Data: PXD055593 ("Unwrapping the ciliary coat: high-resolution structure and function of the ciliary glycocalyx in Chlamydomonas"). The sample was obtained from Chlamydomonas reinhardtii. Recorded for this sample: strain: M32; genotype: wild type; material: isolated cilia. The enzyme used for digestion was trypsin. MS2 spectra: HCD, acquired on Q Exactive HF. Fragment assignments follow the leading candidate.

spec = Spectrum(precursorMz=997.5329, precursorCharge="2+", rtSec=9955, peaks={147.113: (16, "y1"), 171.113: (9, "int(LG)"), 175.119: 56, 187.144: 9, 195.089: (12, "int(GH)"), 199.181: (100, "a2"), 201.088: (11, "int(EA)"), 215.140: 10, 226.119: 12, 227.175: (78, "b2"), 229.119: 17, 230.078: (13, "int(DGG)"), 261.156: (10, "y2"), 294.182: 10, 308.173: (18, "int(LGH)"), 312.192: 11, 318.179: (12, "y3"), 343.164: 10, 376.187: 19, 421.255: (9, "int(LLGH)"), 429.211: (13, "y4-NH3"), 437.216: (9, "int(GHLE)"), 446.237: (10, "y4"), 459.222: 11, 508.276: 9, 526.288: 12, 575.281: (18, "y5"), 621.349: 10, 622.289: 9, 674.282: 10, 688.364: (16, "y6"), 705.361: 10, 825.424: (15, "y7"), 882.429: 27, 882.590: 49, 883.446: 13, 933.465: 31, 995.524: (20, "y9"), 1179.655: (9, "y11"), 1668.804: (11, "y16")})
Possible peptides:
  LLVDGGMEALLGHLEQGNK: 0.99
Mods: none
Chemical formula: C86H144N24O28S
Theoretical neutral mass: 1993.0303 Da
Mass error: +10.5 ppm
Matched intensity: 54%
Backbone bonds with an ion: 11 of 18
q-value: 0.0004
Neutral mass: 1993.051 Da